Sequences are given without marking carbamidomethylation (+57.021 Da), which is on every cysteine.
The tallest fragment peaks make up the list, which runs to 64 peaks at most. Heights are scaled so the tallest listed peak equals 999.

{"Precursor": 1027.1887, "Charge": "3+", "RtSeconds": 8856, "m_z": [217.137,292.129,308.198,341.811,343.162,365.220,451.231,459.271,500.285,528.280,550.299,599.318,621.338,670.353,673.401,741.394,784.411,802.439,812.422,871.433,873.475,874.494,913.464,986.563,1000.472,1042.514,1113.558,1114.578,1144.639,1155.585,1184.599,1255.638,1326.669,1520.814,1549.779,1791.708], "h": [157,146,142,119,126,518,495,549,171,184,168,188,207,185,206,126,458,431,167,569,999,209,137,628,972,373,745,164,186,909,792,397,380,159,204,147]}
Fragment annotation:
- y3 +FER, 451.23
- y4 +V, 550.30
- y5 +A, 621.34
- y6 +Y, 784.41
- y7 +S, 871.43
- y8 +E, 1000.47
- y9 +I, 1113.56
- y10 +A, 1184.60
- y11 +A, 1255.64
- y12 +A, 1326.67
- b10, 913.46
- b11 +E, 1042.51
- b12 +L, 1155.59
- internal GYA, 292.13
- internal LPP, 308.20
- internal GEGV, 343.16
- internal PPLG, 365.22
- internal PPLGY, 528.28
- internal PPLGYA, 599.32
Best match: IGEGVDASAIELPPLGYAAAAIESYAVFER
Estimated probability: 90%
Other possibilities: n/a
Intensity explained: 62%; Observed mass: 3078.544 Da; Order taken from the database: I1-I10, P13-A18, F28-R30

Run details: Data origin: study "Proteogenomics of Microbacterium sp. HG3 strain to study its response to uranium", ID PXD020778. This sample is of Microbacterium sp. origin. Sample details: strain: HG3. The protease here was trypsin. Note that the instrument was Q Exactive HF.